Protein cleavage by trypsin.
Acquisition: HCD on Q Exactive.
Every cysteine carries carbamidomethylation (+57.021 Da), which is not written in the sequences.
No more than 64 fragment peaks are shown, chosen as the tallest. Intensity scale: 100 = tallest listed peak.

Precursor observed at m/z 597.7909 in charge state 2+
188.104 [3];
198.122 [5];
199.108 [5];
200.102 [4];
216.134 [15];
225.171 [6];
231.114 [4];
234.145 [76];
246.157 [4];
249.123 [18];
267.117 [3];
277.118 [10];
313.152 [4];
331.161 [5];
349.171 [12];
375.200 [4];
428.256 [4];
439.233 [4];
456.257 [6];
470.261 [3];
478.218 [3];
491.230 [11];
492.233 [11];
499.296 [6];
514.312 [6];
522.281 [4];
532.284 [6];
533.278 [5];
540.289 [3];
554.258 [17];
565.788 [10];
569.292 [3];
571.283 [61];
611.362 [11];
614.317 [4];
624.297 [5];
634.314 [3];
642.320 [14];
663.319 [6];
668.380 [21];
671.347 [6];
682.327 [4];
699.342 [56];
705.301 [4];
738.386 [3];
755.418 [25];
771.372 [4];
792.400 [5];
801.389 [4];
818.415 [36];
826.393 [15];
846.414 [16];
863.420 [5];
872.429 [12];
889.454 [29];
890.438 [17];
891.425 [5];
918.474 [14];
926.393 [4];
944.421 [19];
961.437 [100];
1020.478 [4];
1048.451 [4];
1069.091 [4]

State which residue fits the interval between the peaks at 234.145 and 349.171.
That is a gap of 115.026, so it matches aspartate (D) (residue mass 115.027).

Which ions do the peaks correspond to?
961.437 -> b9; 234.145 -> y2; 571.283 -> b5; 699.342 -> b7; 818.415 -> a8; 554.258 -> b5-NH3; 846.414 -> b8; 216.134 -> y2-H2O; 642.320 -> b6; 349.171 -> y3; 671.347 -> a7; 456.257 -> b4; 331.161 -> y3-H2O; 624.297 -> y6; 313.152 -> b6-NH3(2+); 439.233 -> b4-NH3

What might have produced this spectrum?
- RLGEDAGFDSK | 99%

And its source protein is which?
Uncharacterized protein (LMXM_29_3680, E9B1E2), residues 123 to 133.

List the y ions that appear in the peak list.
y2, y3 and y6.

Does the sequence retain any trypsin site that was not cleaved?
Yes, 1: after R1.

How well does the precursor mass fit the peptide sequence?
The error is -0.3 ppm relative to the theoretical m/z of 597.7911.